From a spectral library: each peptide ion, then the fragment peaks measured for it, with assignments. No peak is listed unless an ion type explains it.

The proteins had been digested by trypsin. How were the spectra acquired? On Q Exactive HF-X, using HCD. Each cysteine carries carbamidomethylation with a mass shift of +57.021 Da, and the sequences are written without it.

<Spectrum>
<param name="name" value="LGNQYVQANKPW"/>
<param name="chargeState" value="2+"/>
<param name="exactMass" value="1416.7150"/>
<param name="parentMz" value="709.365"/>
<productMz>101.071 136.075 143.118 171.113 205.098 285.156 302.149 413.214 430.245 462.235 576.278 615.328 726.359 743.381 842.445 1005.507</productMz>
<i>265 607 140 238 103 163 999 120 165 128 174 171 330 160 285 181</i>
<label>"Imm-Q" "Imm-Y" "a2" "b2" "y1" "b3" "y2" "b4" "y3" "internal-YVQA" "b5" "y5" "y6-NH3" "y6" "y7" "y8"</label>
</Spectrum>
Conf.: very strong, 99%

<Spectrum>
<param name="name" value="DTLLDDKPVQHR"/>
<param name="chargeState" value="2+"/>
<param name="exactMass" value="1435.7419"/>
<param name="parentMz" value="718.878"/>
<productMz>101.071 110.072 175.119 187.144 189.088 199.072 215.139 217.081 228.133 244.129 312.152 330.166 342.202 344.147 440.240 443.248 457.230 472.243 497.759 554.299 610.841 619.325 636.357 661.371 709.865 764.456 879.484 994.506 1107.588 1220.662 1262.632</productMz>
<i>52 123 428 89 109 140 106 284 53 76 638 446 73 42 237 73 58 43 92 181 150 76 999 183 125 368 287 506 287 42 47</i>
<label>"Imm-Q" "Imm-H" "y1" "internal-TL-CO" "a2" "b2-H2O" "internal-TL" "b2" "internal-VQ" "internal-DK" "b3-H2O" "b3" "internal-LLD" "internal-LDD" "y3" "b4" "internal-LLDD" "internal-LDDK" "y8 2+" "y9 2+" "y10 2+" "y5-NH3" "y5" "y11 2+" "precursor-H2O 2+" "y6" "y7" "y8" "y9" "y10" "b11"</label>
</Spectrum>
Conf.: very strong, 99%